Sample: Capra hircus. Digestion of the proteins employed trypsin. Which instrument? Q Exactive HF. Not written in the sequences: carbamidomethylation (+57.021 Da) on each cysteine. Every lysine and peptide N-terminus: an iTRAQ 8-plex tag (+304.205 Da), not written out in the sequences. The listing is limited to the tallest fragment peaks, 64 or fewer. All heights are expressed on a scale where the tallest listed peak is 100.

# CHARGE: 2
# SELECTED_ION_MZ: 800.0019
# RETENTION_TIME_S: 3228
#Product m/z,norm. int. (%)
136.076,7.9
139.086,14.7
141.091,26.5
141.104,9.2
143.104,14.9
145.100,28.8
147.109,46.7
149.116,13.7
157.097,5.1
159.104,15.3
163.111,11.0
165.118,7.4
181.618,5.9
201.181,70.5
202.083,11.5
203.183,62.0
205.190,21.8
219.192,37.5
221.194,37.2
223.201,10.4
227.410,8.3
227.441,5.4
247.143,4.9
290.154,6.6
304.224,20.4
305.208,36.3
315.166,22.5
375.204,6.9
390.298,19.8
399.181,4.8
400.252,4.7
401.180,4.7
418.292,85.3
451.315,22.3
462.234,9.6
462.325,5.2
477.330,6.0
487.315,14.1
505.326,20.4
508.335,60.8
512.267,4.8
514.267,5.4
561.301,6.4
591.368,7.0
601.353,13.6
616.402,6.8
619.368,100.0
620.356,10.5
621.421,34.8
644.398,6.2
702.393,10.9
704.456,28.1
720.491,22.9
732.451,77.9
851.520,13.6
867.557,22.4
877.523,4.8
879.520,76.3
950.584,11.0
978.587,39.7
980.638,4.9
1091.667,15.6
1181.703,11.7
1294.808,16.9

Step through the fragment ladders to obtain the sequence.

A neutral mass of 1597.989 Da follows from the precursor at m/z 800.0019 with charge 2+.

y ions in order from the C-terminus, measured from water plus a proton (19.018):
y1 451.315: +432.297 = K(+304.21)
y2 508.335: +57.020 = G
y3 621.421: +113.086 = L/I
y4 720.491: +99.070 = V
y5 867.557: +147.066 = F
y6 980.638: +113.081 = L/I
y8 1181.703: +201.065 = maybe N + S; order not shown
From the last y ion up to MH+: 417.29 = L/I with the terminal +304.21

b series, read from the N-terminus, beginning at a proton (1.007):
b1 418.292: +417.285 = L/I with the terminal +304.21
b2 505.326: +87.034 = S
b3 619.368: +114.042 = N
b4 732.451: +113.083 = L/I
b5 879.520: +147.069 = F
b6 978.587: +99.067 = V
b7 1091.667: +113.080 = L/I
Remaining mass between the last b ion and MH+ - H2O: 489.32 = maybe G + K(+304.21); order not shown

Matched peptide: LSNIFVIGK. Calculated mass: 1598.002 Da. The ladders do not distinguish L from I.

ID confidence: 0.99
Peak identities: 619.368 b3, 418.292 b1, 732.451 b4, 879.520 b5, 508.335 y2, 978.587 b6, 305.208 intact tag, 621.421 y3, 704.456 a4, 720.491 y4, 315.166 internal SNI, 867.557 y5, 451.315 y1, 505.326 b2, 390.298 a1, 1091.667 b7, 487.315 b2-H2O, 851.520 a5, 601.353 b3-H2O, 1181.703 y8, 202.083 internal SN, 462.234 internal SNIF, 477.330 a2, 247.143 internal FV, 980.638 y6